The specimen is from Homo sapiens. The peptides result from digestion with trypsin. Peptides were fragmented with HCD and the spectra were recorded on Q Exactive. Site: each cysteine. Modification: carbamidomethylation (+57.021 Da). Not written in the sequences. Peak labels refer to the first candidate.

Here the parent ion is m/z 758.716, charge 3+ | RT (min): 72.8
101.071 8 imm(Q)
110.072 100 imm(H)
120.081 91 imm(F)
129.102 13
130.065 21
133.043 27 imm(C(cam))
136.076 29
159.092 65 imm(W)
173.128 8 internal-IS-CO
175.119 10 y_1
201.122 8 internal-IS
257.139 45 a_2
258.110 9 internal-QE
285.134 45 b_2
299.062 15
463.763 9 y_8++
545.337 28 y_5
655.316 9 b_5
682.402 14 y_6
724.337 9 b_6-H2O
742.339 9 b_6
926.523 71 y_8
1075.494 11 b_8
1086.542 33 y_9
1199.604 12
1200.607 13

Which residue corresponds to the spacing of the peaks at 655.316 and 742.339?
The gap comes to 87.023. The residue that fits is serine (S), residue mass 87.032.

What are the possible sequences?
HFQEISWFLCPFHLSVAR (0.99)

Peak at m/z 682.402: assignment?
m/z 682.402 represents y_6, namely the last 6 residues (HLSVAR), charge 1+.

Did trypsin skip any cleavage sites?
Missed cleavages: none.